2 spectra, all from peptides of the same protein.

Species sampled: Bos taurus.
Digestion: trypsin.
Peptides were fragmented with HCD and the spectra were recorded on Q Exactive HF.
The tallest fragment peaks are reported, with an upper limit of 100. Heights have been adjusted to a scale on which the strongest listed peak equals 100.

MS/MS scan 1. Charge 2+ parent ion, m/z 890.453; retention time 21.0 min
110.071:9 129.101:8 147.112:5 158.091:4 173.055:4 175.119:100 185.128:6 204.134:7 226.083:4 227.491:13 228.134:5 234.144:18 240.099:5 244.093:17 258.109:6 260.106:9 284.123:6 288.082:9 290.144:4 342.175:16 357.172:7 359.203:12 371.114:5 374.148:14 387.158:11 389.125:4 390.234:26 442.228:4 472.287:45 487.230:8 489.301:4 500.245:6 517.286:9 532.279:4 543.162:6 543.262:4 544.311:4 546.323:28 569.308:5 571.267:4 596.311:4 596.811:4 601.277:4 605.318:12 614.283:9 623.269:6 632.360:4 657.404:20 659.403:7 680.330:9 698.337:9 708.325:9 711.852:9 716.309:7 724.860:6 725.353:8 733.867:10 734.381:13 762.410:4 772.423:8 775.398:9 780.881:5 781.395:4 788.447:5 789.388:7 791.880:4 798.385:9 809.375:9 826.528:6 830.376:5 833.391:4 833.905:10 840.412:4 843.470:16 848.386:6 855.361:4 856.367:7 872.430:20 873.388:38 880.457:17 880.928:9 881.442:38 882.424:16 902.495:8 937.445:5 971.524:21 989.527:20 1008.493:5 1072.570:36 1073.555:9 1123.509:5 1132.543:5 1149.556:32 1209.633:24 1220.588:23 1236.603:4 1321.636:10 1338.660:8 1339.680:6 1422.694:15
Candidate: IAEQEHTQADLQQLR
Estimated confidence: confident
Matched peaks:
mz,ion
175.119,y1
544.311,y4
657.404,y5
772.423,y6
843.470,y7
971.524,y8
1072.570,y9
1209.633,y10
605.318,y10^2
1338.660,y11
733.867,y12^2
798.385,y13^2
833.905,y14^2
185.128,b2
442.228,b4
571.267,b5
708.325,b6
809.375,b7
937.445,b8
1008.493,b9
1123.509,b10
1236.603,b11
158.091,y1-NH3
596.311,y10-H2O^2
596.811,y10-NH3^2
1321.636,y11-NH3
724.860,y12-H2O^2
725.353,y12-NH3^2
789.388,y13-H2O^2
680.330,a6
881.442,precursor-H2O^2
110.071,immonium H

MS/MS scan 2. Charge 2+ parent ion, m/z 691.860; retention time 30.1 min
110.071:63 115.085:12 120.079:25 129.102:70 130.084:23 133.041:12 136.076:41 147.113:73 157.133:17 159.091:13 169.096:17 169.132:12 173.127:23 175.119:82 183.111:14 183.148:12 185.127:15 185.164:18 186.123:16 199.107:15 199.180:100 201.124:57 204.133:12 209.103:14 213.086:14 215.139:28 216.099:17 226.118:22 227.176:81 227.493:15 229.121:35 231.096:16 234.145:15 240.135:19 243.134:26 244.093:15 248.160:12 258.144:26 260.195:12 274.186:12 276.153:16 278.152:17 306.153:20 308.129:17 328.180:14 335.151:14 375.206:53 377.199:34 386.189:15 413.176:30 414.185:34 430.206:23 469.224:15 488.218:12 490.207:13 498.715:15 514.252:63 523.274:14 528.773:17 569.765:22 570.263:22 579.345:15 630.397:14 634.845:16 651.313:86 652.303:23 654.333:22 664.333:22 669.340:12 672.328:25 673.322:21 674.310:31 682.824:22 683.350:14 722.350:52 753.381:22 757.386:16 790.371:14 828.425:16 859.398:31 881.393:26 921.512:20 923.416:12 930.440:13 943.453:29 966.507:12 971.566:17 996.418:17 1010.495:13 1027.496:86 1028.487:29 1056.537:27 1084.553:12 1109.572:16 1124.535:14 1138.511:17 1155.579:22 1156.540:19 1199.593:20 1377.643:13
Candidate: ILEPAHAPFMEK
Estimated confidence: confident
Matched peaks:
mz,ion
147.113,y1
276.153,y2
651.313,y5
722.350,y6
859.398,y7
430.206,y7^2
930.440,y8
1027.496,y9
514.252,y9^2
1156.540,y10
227.176,b2
129.102,y1-H2O
130.084,y1-NH3
258.144,y2-H2O
569.765,y10-H2O^2
570.263,y10-NH3^2
199.180,a2
683.350,precursor-NH3^2
306.153,int(PAH)
110.071,immonium H
120.079,immonium F

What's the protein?
Microtubule actin crosslinking factor 1 (MACF1, A0AAA9T0L5).